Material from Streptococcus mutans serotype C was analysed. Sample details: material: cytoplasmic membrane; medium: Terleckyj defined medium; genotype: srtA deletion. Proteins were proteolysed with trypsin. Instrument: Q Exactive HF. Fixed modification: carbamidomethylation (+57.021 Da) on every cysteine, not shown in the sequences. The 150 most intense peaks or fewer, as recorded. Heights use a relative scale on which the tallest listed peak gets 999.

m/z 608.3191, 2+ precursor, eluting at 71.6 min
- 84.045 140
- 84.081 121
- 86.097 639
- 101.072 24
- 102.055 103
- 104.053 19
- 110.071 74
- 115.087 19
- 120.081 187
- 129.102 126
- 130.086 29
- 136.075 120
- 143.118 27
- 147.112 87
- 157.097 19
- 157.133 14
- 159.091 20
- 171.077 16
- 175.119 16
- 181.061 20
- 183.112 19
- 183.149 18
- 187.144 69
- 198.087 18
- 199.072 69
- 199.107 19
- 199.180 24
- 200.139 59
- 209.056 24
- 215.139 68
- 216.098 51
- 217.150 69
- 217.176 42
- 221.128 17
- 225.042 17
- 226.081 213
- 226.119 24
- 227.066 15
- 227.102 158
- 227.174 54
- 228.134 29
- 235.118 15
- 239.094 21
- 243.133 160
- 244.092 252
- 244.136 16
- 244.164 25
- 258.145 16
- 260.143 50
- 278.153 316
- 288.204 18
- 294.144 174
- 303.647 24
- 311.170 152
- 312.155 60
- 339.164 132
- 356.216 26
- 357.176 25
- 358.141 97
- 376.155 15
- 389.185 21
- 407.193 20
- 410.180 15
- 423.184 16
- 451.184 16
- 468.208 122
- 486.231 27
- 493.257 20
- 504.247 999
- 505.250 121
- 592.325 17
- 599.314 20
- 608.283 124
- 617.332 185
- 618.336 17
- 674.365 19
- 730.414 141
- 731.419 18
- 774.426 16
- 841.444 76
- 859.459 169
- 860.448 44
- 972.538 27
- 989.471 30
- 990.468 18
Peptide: ENIELIPEMK
Estimated confidence: near certain
Could also be: none
Modifications: none; Chemical formula: C53H90N12O18S; Error: +1.6 ppm; Matched intensity: 73%; Bonds covered: 8 of 9; Protein: ABC-type quaternary amine transporter (IGS65_002770, A0AAX1K4H2); Precursor neutral mass: 1214.624 Da; Residues the ladder does not order: E1-N2
Identified fragments: 147.112 y1, 278.153 y2, 407.193 y3, 504.247 y4, 617.332 y5, 730.414 y6, 859.459 y7, 972.538 y8, 244.092 b2, 357.176 b3, 129.102 y1-H2O, 130.086 y1-NH3, 260.143 y2-H2O, 389.185 y3-H2O, 841.444 y7-H2O, 226.081 b2-H2O, 227.066 b2-NH3, 339.164 b3-H2O, 468.208 b4-H2O, 102.055 a1, 216.098 a2, 599.314 precursor-H2O^2+, 199.107 PE-CO internal, 199.180 LI-CO internal, 200.139 NI-CO internal, 215.139 IE-CO internal, 227.102 PE internal, 227.174 LI internal, 228.134 NI internal, 243.133 IE internal, 356.216 IEL internal, 358.141 PEM internal, 84.045 E-H2O immonium, 84.081 K-NH3 immonium, 86.097 L/I immonium, 104.053 M immonium, 244.136 IE internal M+1, 505.250 y4 M+1, 618.336 y5 M+1, 731.419 y6 M+1